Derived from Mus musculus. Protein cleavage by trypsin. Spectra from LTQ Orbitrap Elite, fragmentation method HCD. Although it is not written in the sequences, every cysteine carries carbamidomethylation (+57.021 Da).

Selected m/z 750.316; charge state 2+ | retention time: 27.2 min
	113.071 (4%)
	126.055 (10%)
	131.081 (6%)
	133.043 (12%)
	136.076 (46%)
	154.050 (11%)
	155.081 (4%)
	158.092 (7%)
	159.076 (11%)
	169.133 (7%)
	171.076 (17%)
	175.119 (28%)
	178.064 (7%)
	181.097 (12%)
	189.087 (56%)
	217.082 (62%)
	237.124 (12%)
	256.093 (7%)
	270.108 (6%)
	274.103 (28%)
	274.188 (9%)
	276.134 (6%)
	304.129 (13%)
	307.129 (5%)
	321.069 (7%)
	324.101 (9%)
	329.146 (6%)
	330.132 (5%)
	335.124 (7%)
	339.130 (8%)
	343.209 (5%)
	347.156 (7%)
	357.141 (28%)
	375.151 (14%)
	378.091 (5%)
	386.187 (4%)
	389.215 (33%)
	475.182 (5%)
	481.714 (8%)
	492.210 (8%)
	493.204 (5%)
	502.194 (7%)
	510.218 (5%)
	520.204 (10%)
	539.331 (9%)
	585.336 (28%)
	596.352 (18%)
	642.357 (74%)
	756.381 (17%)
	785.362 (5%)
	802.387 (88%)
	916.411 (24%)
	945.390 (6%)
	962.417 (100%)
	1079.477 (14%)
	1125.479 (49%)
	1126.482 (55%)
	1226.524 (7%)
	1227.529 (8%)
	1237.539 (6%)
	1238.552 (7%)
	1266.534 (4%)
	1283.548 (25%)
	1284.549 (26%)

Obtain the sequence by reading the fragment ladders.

The precursor has m/z 750.316 and charge 2+, which gives a neutral mass of 1498.617 Da.

The y ladder begins at 19.018 (water plus a proton) and is read from the C-terminus:
y1 175.119: +156.101 = R
y2 274.188: +99.069 = V
y3 389.215: +115.027 = a mass that would fit D
y5 585.336: +196.121 = a gap that could be P + V
y6 642.357: +57.021 = G
y7 802.387: +160.030 = C(+57.02)
y8 962.417: +160.030 = C(+57.02)
y9 1125.479: +163.062 = Y
y10 1226.524: +101.045 = T
y11 1283.548: +57.024 = G
Delta mass, final y ion to intact peptide (MH+): 216.08 = a gap that could be D + T, or E + S

b ions: N-terminus first, starting mass one proton (1.007):
b2 217.082: +216.075 = a gap that could be D + T, or E + S
b3 274.103: +57.021 = G
b4 375.151: +101.048 = T

So far the sequence reads [216.075 Da]GTYCCG[196.121 Da][115.027 Da]VR, with masses in place of the unread parts.

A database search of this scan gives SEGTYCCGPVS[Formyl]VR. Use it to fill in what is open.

Gap 216.075 -> SE (216.075)
Gap 196.121 -> PV (196.121)
Gap 115.027 -> S[Formyl] (115.027)
Calculated mass 1498.618 Da; observed 1498.617 Da.

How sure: good, 90%
Explained peaks: int GT-CO at 131.08, immonium C(cam) at 133.04, immonium Y at 136.08, int GP at 155.08, y1-NH3+ at 158.09, int GT at 159.08, y1+ at 175.12, a2+ at 189.09, b2+ at 217.08, b3-H2O+ at 256.09, b3+ at 274.10, y2+ at 274.19, int CC at 321.07, int YC at 324.10, a4+ at 347.16, b4-H2O+ at 357.14, b4+ at 375.15, int CCG at 378.09, y3+ at 389.22, y8++ at 481.71, b5-H2O+ at 520.20, y5+ at 585.34, y6+ at 642.36, y7-NH3+ at 785.36, y7+ at 802.39, y8-NH3+ at 945.39, y8+ at 962.42, y9+ at 1125.48, y9+ 13C at 1126.48, y10+ at 1226.52, y10+ 13C at 1227.53, y11-NH3+ at 1266.53, y11+ at 1283.55, y11+ 13C at 1284.55